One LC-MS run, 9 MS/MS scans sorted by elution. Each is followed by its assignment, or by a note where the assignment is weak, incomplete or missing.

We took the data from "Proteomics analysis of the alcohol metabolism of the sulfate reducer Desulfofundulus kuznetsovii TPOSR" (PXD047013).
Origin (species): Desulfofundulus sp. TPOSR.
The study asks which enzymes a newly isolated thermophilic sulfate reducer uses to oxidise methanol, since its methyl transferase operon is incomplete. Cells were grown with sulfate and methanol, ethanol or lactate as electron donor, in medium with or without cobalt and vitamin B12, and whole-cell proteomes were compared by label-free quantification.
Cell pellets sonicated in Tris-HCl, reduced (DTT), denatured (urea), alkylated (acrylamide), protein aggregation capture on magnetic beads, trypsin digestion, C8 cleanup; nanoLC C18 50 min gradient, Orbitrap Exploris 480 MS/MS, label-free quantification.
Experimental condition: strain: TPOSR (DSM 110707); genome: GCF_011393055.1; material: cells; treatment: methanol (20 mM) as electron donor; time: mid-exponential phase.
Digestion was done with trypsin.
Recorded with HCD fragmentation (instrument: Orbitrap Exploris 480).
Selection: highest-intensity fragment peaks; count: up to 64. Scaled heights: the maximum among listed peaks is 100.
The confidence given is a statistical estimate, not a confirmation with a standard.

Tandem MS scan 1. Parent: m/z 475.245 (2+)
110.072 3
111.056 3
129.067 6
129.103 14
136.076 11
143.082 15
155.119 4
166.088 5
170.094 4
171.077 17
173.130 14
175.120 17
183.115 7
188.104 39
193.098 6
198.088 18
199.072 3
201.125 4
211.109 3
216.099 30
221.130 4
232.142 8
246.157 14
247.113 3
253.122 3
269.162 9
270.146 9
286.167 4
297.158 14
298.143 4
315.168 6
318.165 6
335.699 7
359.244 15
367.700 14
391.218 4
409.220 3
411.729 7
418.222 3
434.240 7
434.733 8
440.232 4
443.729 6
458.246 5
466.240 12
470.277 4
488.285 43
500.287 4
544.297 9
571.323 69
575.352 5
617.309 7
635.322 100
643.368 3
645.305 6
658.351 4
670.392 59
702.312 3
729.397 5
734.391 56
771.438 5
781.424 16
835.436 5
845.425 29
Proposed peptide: NTVM(ox)EIAR (secure)
Interpreted peaks: y5+ = 635.322, y5-CH4SO+ = 571.323, y6-CH4SO+ = 670.392, y6+ = 734.391, y4+ = 488.285, a2+ = 188.104, b2+ = 216.099, b2-H2O+ = 198.088, y1+ = 175.120, y3+ = 359.244, y2+ = 246.157, b3-H2O+ = 297.158, internal TV-CO = 173.130, y6++ = 367.700, p-H2O++ = 466.240, internal TV-H2O = 183.115, y6-CH4SO++ = 335.699, y5-H2O+ = 617.309, y5++ = 318.165, b3+ = 315.168, y7+ = 835.436, y7-CH4SO+ = 771.438, y5-CH4SO++ = 286.167, internal TV = 201.125, y4-H2O+ = 470.277, b3-NH3+ = 298.143, y7++ = 418.222, b2-NH3+ = 199.072, internal VM(ox) = 247.113, y7-H2O++ = 409.220

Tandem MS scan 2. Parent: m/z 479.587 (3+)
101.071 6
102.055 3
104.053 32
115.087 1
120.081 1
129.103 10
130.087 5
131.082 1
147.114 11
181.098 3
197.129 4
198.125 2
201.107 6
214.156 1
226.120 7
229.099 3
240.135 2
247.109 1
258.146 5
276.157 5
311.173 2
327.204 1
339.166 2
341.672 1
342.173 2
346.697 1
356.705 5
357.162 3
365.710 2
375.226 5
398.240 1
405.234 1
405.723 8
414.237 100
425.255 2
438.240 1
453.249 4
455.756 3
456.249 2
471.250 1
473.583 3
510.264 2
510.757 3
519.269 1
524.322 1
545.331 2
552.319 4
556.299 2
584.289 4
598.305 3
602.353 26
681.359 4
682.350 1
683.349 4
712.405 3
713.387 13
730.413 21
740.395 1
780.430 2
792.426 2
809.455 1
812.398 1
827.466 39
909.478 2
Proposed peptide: QLSAQETEKFQK (probable)
Interpreted peaks: y1+ = 147.114, y1-H2O+ = 129.103, a1+ = 101.071, y1-NH3+ = 130.087, y2-NH3+ = 258.146, y8-NH3++ = 510.757, p-H2O+++ = 473.583, immonium E = 102.055, y10++ = 598.305, b3-H2O+ = 311.173, y6+ = 780.430, y7+ = 909.478, immonium F = 120.081, y8++ = 519.269, a2+ = 214.156
Further peaks fit a co-eluting peptide: MPQGGIVEK, 2+, precursor 479.76. Ions: y2+ = 276.157, b3+ = 357.162, y3+ = 375.226, y5+ = 545.331, b6+ = 584.289, y6+ = 602.353, y7+ = 730.413, b8+ = 812.398, y8+ = 827.466

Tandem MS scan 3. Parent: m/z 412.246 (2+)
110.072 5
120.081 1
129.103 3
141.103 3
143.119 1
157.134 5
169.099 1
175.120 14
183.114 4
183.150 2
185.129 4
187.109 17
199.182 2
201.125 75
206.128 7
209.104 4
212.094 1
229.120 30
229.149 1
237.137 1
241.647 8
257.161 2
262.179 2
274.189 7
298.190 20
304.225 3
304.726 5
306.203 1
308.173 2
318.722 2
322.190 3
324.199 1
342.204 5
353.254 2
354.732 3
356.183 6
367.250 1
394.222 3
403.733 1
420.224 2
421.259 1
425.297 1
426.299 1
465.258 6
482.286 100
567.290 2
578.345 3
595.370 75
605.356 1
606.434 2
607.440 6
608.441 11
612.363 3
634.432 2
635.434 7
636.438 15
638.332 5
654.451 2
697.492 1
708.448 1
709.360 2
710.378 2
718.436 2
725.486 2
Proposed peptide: DLIAHVR (favoured)
Interpreted peaks: y4+ = 482.286, a2+ = 201.125, y5+ = 595.370, b2+ = 229.120, y5++ = 298.190, y1+ = 175.120, y4++ = 241.647, y2+ = 274.189, y4-NH3+ = 465.258, b3+ = 342.204, immonium H = 110.072, internal IA-CO = 157.134, internal IA = 185.129, internal AH = 209.104, y5-NH3+ = 578.345, y6++ = 354.732, internal IAH = 322.190, y3-NH3+ = 394.222, internal AHV = 308.173, y2-NH3+ = 257.161, p-NH3++ = 403.733, internal HV = 237.137, internal IAHV = 421.259

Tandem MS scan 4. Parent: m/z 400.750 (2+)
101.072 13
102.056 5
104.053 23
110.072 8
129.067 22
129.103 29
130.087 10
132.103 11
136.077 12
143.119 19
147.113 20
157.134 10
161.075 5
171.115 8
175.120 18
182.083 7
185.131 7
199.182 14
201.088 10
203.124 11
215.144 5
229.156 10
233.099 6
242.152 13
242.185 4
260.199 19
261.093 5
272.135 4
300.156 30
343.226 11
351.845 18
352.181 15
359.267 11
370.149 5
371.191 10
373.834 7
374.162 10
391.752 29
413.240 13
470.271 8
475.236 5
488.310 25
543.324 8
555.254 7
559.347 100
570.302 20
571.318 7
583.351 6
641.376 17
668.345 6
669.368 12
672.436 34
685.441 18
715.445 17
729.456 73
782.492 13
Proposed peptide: AGLAEVIK (secure)
Interpreted peaks: y5+ = 559.347, y7+ = 729.456, y6+ = 672.436, internal AEV = 300.156, p-H2O++ = 391.752, y1-H2O+ = 129.103, y4+ = 488.310, b2+ = 129.067, y1+ = 147.113, y2+ = 260.199, b3+ = 242.152, internal LAEV = 413.240, a2+ = 101.072, y3+ = 359.267, y1-NH3+ = 130.087, immonium E = 102.056

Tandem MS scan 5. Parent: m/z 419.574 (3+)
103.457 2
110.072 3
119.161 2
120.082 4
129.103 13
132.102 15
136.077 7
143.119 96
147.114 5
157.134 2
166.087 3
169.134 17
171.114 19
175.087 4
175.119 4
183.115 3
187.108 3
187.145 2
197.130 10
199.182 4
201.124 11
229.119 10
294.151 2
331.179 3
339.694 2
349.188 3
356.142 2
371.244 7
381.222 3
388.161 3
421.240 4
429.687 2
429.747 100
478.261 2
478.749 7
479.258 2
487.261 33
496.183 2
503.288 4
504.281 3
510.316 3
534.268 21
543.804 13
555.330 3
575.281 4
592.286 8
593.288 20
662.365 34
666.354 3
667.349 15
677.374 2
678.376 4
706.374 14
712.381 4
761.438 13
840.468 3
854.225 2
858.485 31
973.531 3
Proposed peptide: unknown

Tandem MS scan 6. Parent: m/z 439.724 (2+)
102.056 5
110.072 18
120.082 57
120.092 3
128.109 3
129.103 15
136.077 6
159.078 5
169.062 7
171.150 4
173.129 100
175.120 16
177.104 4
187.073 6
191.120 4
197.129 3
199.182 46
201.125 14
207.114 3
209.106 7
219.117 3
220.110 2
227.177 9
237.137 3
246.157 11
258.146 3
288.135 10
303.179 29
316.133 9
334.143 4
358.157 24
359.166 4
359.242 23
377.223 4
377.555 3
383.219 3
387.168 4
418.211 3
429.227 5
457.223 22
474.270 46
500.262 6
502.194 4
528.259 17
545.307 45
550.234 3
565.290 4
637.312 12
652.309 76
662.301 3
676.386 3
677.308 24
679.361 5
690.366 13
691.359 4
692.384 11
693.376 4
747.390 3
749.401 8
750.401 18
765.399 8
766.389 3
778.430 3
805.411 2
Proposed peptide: EGFADIAR (secure)
Interpreted peaks: immonium F = 120.082, y4+ = 474.270, y5+ = 545.307, y3+ = 359.242, y1+ = 175.120, y2+ = 246.157, y6+ = 692.384, b3-H2O+ = 316.133, y7+ = 749.401, b2-H2O+ = 169.062, b2+ = 187.073, a1+ = 102.056, a2+ = 159.078, b3+ = 334.143, b5-H2O+ = 502.194, b4-H2O+ = 387.168

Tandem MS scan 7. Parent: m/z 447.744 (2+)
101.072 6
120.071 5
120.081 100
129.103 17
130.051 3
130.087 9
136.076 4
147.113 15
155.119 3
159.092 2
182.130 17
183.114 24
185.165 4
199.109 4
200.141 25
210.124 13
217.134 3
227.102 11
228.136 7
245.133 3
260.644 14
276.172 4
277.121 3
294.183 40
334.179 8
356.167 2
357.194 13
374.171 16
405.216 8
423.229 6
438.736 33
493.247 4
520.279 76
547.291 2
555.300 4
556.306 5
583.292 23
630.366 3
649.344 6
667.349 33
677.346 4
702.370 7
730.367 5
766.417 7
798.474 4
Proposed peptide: QVFPEFK (secure)
Interpreted peaks: immonium F = 120.081, y4+ = 520.279, y2+ = 294.183, y5+ = 667.349, p-H2O++ = 438.736, a2+ = 200.141, b5-H2O+ = 583.292, y1-H2O+ = 129.103, internal FPE = 374.171, y1+ = 147.113, y4++ = 260.644, b3-H2O+ = 357.194, b2-H2O+ = 210.124, internal PE = 227.102, y1-NH3+ = 130.087, y5++ = 334.179, y3-H2O+ = 405.216, y6+ = 766.417, b2+ = 228.136, y3+ = 423.229, a1+ = 101.072, y5-H2O+ = 649.344, b6-H2O+ = 730.367, y2-H2O+ = 276.172, internal PE-CO = 199.109, internal EF = 277.121

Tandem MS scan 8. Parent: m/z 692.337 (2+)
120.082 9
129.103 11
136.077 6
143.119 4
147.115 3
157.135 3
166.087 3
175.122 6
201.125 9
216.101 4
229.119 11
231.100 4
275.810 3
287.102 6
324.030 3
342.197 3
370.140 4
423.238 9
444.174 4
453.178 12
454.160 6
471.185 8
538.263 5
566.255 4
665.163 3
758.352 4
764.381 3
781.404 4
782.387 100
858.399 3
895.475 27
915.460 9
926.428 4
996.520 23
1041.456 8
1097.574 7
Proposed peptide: none found

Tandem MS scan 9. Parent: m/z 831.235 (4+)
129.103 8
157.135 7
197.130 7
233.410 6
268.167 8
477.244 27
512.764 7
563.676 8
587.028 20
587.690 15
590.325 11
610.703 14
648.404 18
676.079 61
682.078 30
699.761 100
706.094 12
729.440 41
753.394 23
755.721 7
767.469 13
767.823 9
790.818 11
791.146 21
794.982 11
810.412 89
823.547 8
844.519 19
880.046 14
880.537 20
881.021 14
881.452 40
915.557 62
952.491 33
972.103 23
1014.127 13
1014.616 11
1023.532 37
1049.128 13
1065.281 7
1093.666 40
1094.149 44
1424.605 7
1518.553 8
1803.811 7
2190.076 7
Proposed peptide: no reliable match